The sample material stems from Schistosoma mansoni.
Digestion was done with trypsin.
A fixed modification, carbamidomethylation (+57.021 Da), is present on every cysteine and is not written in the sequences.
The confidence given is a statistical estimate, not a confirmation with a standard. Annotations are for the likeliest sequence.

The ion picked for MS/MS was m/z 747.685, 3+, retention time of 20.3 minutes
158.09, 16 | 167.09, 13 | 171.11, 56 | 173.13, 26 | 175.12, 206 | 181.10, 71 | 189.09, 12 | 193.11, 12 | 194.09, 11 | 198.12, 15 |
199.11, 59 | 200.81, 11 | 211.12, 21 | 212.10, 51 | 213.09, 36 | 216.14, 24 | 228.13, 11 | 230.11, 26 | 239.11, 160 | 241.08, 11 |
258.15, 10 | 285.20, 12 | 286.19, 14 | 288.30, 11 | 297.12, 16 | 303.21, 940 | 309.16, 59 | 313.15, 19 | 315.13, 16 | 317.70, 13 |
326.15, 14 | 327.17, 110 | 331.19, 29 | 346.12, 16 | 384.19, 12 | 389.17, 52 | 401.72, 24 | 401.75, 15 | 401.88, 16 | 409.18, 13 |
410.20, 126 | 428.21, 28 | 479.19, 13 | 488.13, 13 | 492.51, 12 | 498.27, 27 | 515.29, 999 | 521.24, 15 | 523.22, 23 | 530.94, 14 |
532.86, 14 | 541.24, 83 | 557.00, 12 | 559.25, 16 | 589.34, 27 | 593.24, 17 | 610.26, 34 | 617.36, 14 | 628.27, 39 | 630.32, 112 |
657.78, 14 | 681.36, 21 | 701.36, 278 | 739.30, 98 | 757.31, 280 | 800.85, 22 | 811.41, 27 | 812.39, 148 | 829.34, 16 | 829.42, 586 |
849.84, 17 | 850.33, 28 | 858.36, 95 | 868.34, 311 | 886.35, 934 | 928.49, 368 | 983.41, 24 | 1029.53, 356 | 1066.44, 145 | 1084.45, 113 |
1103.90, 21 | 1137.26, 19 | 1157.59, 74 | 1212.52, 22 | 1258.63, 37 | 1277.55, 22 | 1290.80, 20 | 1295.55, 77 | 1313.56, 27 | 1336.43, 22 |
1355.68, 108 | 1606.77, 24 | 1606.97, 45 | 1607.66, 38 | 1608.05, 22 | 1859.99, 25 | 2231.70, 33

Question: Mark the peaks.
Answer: 175.12 y1 +R, 303.21 y2 +K, 515.29 y4 +PD, 258.15 y4 2+, 630.32 y5 +D, 701.36 y6 +A, 829.42 y7 +Q, 928.49 y8 +V, 1029.53 y9 +T, 1157.59 y10 +Q, 1258.63 y11 +T, 1355.68 y12 +P, 239.11 b2 +HT, 326.15 b3 +S, 541.24 b5 +TN, 628.27 b6 +S, 757.31 b7 +E, 886.35 b8 +E, 983.41 b9 +P, 1084.45 b10 +T, 1212.52 b11 +Q, 1313.56 b12 +T, 158.09 y1-NH3, 285.20 y2-H2O, 286.19 y2-NH3, 498.27 y4-NH3, 811.41 y7-H2O, 812.39 y7-NH3, 409.18 b4-H2O, 523.22 b5-H2O, 610.26 b6-H2O, 739.30 b7-H2O, 868.34 b8-H2O, 1066.44 b10-H2O, 1295.55 b12-H2O, 211.12 a2, 858.36 a8, 171.11 PT-CO internal, 181.10 PT-H2O internal, 189.09 TS internal, 199.11 PT internal, 212.10 TQ-H2O internal, 213.09 DP internal, 228.13 VQ internal, 230.11 TQ internal, 309.16 PTQ-H2O internal, 315.13 QAD internal, 327.17 PTQ internal, 346.12 SEE internal, 428.21 PTQT internal

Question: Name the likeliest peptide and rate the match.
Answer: HTSTNSEEPTQTVQADPDKR
Probability correct: 99%
Other possibilities: none

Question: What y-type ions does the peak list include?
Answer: y1, y2, y4, y5, y6, y7, y8, y9, y10, y11 and y12.

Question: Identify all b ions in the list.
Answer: b2, b3, b5, b6, b7, b8, b9, b10, b11 and b12.